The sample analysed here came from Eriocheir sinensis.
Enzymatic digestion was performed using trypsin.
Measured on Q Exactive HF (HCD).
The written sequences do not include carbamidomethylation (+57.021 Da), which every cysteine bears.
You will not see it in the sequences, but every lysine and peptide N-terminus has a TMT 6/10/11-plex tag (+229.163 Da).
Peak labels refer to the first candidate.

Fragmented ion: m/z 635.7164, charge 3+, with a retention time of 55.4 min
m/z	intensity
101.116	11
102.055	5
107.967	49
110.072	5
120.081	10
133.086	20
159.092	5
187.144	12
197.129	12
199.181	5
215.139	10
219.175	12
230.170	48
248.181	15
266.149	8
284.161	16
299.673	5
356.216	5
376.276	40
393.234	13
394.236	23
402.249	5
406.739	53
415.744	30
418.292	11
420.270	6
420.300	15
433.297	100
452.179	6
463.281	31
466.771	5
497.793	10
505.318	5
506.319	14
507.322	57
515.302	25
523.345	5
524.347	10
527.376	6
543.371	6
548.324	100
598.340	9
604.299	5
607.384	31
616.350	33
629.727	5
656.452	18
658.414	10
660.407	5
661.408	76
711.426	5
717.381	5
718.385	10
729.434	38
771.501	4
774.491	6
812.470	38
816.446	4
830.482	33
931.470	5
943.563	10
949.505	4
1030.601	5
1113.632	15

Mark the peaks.
y1: 376.28
y2: 433.30
y3: 548.32
y4: 661.41
y5: 774.49
b3: 515.30
b4: 616.35
b5: 729.43
b6: 830.48
b7: 943.56
b8: 1030.60
y3-NH3²⁺: 266.15
b4-H2O: 598.34
b5-H2O: 711.43
b6-H2O: 812.47
b9-H2O: 1113.63
internal IT-CO: 187.14
internal IT-H2O: 197.13
internal IT: 215.14
tag ion: 230.17

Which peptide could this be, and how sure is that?
- DGITLTLSTLIDGK | very strong, 99%

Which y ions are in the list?
y1, y2, y3, y4 and y5.

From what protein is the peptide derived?
Voltage-dependent anion-selective channel (D9IG67), residues 252 to 265.

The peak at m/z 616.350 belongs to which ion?
m/z 616.350: b4, the first 4 residues (DGIT), charge 1+.